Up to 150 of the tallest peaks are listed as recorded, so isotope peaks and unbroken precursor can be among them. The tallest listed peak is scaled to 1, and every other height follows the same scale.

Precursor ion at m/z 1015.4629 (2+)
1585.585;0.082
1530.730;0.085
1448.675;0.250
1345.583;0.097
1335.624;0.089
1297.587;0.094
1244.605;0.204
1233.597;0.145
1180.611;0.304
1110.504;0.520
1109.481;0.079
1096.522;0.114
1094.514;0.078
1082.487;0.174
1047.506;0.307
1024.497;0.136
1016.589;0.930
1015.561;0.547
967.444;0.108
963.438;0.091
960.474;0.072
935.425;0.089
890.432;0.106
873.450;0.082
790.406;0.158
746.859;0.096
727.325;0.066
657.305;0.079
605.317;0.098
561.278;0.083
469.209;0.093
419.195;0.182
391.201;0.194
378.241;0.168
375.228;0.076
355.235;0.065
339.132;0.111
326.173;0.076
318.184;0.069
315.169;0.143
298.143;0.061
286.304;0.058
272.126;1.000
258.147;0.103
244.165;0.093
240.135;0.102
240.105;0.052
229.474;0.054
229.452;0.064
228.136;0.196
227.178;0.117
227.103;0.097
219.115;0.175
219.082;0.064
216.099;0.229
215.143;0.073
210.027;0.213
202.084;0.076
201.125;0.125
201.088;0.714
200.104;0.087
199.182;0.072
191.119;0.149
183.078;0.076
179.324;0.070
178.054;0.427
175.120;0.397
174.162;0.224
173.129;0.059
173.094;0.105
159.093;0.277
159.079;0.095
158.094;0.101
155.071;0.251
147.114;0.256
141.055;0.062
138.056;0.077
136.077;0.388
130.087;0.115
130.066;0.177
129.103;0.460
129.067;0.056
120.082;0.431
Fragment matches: 120.082 immonium F; 129.103 y1-H2O; 130.087 y1-NH3; 147.114 y1; 159.093 immonium W; 173.094 a2; 183.078 b2-H2O; 201.088 b2; 258.147 y2-H2O; 272.126 b3; 315.169 internal-VNT; 318.184 internal-AFV; 375.228 y3; 391.201 a4; 419.195 b4; 605.317 y5; 790.406 y7; 960.474 y9-CH4SO; 1047.506 y10-CH4SO; 1297.587 y11; 1448.675 y13-CH4SO
Proposed peptide: AEAFVNTWSSM[+15.9949]GQETVEK [90%]
Elemental formula: C87H132N22O32S
Calculated mass: 2028.9099 Da
Precursor mass error: +0.7 ppm
Share of listed intensity explained: 35%
Bonds covered: 8 of 17
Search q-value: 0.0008
Species: Homo sapiens
Observed mass: 2028.911 Da
Residues the ladder does not order: A1-E2, V5-T7, W8-M11, G12-Q13, E14-T15, V16-E17

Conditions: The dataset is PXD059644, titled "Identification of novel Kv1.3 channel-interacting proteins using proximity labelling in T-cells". The analysed material came from Homo sapiens. Recorded for this sample: strain: Jurkat clone E6-1; material: cells; medium: RPMI-1640 with 10% FBS. enzyme=trypsin. For these measurements the instrument was Q Exactive. The peak lists were processed by MaxQuant, which moves fragments of known charge to their 1+ m/z.